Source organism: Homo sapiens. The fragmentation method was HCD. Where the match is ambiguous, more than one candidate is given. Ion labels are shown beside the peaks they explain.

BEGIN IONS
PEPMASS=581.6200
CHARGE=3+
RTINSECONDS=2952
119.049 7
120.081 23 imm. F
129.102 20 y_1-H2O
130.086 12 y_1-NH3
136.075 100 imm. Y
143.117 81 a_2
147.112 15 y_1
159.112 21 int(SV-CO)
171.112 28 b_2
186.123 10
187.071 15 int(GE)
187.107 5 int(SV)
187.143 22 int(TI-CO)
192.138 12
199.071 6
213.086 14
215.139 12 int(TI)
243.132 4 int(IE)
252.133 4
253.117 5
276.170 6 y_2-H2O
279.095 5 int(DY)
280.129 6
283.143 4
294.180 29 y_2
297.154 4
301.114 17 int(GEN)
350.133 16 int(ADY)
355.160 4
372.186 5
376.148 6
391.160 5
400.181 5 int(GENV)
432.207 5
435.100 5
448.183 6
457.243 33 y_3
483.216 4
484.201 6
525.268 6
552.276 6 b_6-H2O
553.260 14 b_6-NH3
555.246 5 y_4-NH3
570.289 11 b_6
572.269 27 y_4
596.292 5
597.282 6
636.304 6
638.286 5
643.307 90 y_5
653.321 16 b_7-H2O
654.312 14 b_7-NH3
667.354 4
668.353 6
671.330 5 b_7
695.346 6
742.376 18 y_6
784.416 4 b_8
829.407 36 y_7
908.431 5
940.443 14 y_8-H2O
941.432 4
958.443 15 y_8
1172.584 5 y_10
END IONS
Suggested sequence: GLGENVTIESVADYFK selected as M+1
Chance of being right: 90%
Mods: none
Elemental formula: C78H120N18O27
Theoretical neutral mass: 1740.8570 Da
Backbone bonds with an ion: 11 of 15
From protein: RNA-binding protein FUS (FUS, P35637)
Position in protein: 291-306
Observed mass: 1741.838 Da (M+1 peak)